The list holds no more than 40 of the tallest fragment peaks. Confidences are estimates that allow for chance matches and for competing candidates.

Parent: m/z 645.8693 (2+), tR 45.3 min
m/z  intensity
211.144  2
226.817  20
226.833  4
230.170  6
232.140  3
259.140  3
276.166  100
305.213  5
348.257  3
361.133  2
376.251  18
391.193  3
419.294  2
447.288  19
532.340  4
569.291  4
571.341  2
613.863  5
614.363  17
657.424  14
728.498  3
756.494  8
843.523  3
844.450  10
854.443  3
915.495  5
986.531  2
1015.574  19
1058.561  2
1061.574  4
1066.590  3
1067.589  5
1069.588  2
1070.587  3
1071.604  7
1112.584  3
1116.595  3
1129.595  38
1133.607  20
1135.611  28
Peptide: [TMTpro]-AAPLVSGN[Deamidated]TR 0.99
Chemical formula: C49[13C]7H96N14[15N]2O18
Monoisotopic mass: 1289.7264 Da
Explained intensity: 55%
Bond coverage: 7 of 9
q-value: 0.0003
Source protein: Tetratricopeptide repeat protein (Bd0831, Q6MPL8)
Neutral mass: 1289.724 Da
Order not shown by the fragments: P3-L4, T9-R10
What each peak is:
mz,ion
211.144,int(PL)
259.140,y_2-17
276.166,y_2
305.213,cleaved tag
348.257,a_1
361.133,int(SGN[Deamidated]T)
376.251,b_1
391.193,y_3
419.294,a_2
447.288,b_2
569.291,int(PLVSGN[Deamidated])
657.424,b_4
728.498,a_5
756.494,b_5
843.523,b_6
844.450,y_8
915.495,y_9
1015.574,b_8

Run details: The peptides result from digestion with trypsin. Recorded on Orbitrap Fusion Lumos.